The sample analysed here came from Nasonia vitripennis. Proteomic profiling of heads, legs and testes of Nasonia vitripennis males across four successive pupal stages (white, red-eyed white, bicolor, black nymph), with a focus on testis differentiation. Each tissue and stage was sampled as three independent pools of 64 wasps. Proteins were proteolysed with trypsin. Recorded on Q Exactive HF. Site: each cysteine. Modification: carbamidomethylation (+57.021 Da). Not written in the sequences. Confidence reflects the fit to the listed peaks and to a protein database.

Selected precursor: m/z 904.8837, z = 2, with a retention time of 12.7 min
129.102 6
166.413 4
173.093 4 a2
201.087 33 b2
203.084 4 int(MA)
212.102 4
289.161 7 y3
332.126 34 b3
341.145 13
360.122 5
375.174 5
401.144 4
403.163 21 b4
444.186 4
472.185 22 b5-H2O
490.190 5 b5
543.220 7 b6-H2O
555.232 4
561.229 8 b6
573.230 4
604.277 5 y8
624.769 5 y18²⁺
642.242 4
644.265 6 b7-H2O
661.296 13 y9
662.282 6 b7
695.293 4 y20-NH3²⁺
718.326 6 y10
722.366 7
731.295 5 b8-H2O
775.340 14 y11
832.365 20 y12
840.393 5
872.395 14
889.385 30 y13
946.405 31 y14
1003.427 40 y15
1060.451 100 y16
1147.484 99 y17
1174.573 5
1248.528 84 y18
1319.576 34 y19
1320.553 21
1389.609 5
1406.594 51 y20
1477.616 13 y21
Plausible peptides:
1) AEMASATSGGGGGGGGGGGGSGGR, confident
Mods: none
Chemical formula: C66H109N27O31S
Mass error: +1.4 ppm
Backbone bonds with an ion: 16 of 23
Protein match: RRM domain-containing protein (100123675, A0A7M7PZM6)
Position in protein: 187-210